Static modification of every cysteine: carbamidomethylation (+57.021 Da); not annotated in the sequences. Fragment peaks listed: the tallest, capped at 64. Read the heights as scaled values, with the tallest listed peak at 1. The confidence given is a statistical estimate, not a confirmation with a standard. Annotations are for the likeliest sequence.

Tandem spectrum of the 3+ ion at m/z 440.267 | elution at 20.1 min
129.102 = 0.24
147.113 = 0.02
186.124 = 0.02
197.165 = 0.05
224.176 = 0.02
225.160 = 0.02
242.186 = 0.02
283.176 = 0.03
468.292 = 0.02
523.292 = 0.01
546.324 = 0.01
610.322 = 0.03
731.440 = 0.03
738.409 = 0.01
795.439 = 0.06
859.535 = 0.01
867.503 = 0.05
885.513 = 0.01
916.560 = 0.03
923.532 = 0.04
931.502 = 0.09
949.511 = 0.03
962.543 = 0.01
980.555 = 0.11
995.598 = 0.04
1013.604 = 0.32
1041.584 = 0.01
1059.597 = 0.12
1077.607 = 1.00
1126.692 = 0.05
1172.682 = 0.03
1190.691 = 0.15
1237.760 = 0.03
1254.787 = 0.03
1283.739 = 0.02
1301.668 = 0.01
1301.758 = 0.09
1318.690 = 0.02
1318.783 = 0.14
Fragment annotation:
y1 +K	147.11
y4 +TM[+15.9949]K	523.29
y5 +S	610.32
y7 +GK	795.44
y8 +K	923.53
y9 +G	980.56
y10 +P	1077.61
y11 +L	1190.69
b2 +KL	242.19
b11	1172.68
y1-H2O	129.10
y5-CH4SO	546.32
y7-CH4SO	731.44
y8-CH4SO	859.54
y9-CH4SO	916.56
y9-H2O	962.54
y10-CH4SO	1013.60
y10-H2O	1059.60
y11-CH4SO	1126.69
b2-H2O	224.18
b2-NH3	225.16
p	1318.78
int(GK)	186.12
int(PGK)	283.18
int(PGKGK)	468.29
Call: KLPGKGKSTM[+15.9949]KK
ID confidence: 0.99
Modified residues: oxidation on M10 | Calculated monoisotopic mass: 1317.7802 Da | Matched intensity: 84% | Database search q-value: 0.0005 | From protein: Heterochromatin protein 1-binding protein 3 (HP1BP3, Q5SSJ5) | Residues the ladder does not order: G6-K7, T9-K11

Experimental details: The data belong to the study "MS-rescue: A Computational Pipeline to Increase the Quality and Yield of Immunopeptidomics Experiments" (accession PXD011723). Sample source (organism): Homo sapiens. Protease treatment was omitted before the peptides were measured. Recorded on Orbitrap Fusion Lumos.